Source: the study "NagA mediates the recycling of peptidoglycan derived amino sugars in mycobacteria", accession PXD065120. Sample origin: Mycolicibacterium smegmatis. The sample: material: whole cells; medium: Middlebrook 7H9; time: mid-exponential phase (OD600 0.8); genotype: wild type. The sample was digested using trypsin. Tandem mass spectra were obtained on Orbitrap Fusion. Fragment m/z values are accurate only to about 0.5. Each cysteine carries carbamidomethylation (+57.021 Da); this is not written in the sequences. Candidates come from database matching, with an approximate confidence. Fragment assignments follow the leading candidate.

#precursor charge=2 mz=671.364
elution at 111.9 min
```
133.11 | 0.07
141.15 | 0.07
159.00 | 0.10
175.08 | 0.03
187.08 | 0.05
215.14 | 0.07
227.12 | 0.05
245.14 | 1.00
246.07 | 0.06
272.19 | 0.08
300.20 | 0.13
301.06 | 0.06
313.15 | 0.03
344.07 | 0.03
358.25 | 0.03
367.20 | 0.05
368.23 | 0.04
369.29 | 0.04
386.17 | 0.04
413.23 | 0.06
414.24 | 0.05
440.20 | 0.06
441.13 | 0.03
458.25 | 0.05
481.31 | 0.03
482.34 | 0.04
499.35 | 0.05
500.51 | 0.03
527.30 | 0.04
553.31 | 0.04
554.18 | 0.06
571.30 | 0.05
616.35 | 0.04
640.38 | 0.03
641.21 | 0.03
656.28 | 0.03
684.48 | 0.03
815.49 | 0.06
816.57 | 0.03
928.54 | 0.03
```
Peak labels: 245.14 y2 +PE, 358.25 y3 +L, 300.20 b2 +LW, 413.23 b3 +L, 571.30 b5 +SA, 684.48 b6 +L, 227.12 y2-H2O, 640.38 y6-H2O, 482.34 b4-H2O, 553.31 b5-H2O, 272.19 a2, 159.00 imm(W)
Leading candidate: LWLSALWGGLPE, 99%
PTMs: none | Theoretical neutral mass: 1340.7129 Da | Cleavages seen: 6 of 11